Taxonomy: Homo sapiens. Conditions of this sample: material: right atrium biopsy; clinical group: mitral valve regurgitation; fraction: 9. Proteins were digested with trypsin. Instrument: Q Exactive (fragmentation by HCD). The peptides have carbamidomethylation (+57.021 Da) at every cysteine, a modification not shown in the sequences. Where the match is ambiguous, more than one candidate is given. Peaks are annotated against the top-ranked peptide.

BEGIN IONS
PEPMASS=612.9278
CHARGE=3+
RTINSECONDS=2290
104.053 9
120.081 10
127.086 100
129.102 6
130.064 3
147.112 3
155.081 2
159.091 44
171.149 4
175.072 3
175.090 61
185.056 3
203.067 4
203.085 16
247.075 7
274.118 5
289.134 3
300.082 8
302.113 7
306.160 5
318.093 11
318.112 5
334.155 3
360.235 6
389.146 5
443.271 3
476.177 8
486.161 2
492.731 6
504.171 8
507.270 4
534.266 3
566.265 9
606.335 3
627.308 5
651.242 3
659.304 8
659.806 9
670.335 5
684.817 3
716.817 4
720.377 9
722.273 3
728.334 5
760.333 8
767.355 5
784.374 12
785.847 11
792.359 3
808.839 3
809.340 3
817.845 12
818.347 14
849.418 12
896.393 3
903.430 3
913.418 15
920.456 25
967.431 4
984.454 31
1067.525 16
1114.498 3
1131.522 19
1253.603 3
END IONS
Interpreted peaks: 104.05 (imm(M)), 120.08 (imm(F)), 129.10 (y1-H2O), 147.11 (y1), 159.09 (imm(W)), 175.07 (int DS-CO), 175.09 (a2), 185.06 (int DS-H2O), 203.07 (int DS), 203.09 (b2), 247.08 (int MD), 274.12 (int DW-CO), 300.08 (int DSD-H2O), 302.11 (int DW), 306.16 (int WF-CO), 318.09 (int DSD), 318.11 (b3), 334.16 (int WF), 360.24 (y3), 389.15 (int SDW), 443.27 (y4-CH4SO), 492.73 (y8++), 504.17 (int DSDW), 507.27 (y4), 534.27 (y9-CH4SO++), 566.27 (y9++), 606.34 (y5-CH4SO), 627.31 (y10-CH4SO++), 659.30 (y10++), 659.81 (y10++ iso1), 670.34 (y5), 684.82 (y11-CH4SO++), 716.82 (y11++), 720.38 (y6-CH4SO), 728.33 (y12-CH4SO++), 760.33 (y12++), 767.36 (y6-NH3), 784.37 (y6), 785.85 (y13-CH4SO++), 808.84 (y13-H2O++), 809.34 (y13-NH3++), 817.85 (y13++), 818.35 (y13++ iso1), 849.42 (y7-CH4SO), 896.39 (y7-NH3), 913.42 (y7), 920.46 (y8-CH4SO), 967.43 (y8-NH3), 984.45 (y8), 1067.53 (y9-CH4SO), 1114.50 (y9-NH3), 1131.52 (y9), 1253.60 (y10-CH4SO)
Candidate: AMDSDWFAENYM(+15.99)GRK
Match confidence: firm
Mods: oxidation on M12; Formula: C79H113N21O26S2; Cleavages seen: 12 of 14; Source protein: Trifunctional enzyme subunit beta, mitochondrial (HADHB, P55084); Measured neutral mass: 1835.762 Da; Order taken from the database: A1-M2, G13-R14